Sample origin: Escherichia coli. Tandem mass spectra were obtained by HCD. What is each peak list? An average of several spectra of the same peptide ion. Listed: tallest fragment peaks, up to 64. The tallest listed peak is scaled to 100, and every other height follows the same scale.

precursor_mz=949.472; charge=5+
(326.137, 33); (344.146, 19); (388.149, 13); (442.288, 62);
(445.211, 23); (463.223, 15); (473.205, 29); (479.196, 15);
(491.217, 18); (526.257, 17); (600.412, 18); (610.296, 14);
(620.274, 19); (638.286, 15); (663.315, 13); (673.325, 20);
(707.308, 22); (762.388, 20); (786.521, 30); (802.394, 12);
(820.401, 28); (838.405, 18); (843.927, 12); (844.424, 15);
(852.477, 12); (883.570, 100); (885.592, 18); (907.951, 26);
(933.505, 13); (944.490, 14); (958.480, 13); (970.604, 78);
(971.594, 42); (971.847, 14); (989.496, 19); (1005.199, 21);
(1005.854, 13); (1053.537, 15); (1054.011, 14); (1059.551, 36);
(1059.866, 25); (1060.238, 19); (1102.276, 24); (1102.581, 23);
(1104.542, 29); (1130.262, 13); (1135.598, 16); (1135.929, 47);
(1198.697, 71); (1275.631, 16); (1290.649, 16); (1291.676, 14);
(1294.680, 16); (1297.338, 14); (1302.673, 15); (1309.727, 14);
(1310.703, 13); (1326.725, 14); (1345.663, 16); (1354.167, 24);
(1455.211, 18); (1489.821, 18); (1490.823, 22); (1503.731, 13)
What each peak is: y5 600.412; y7 786.521; y8 883.570; y8(2+) 442.288; y9 970.604; y11 1198.697; y13 1489.821; y25(3+) 933.505; y30(3+) 1135.598; y35(3+) 1302.673; b3 344.146; b4 491.217; b5 638.286; b7 838.405; y12-NH3 1309.727; b3-H2O 326.137; b4-H2O 473.205; b5-H2O 620.274; b6-H2O 707.308; b7-H2O 820.401; a4 463.223; a5 610.296; y9 isotope 971.594; y30(3+) isotope 1135.929; y13 isotope 1490.823
Proposed sequence: EVDFFSIGTN[Deamidated]DLTQYTLAVDRGNDMISHLYQPMSPSVLNLIK
Confidence in the match: 0.45
Could also be: EVDFFSIGTNDLTQYTLAVDRGN[Deamidated]DMISHLYQPMSPSVLNLIK - 0.45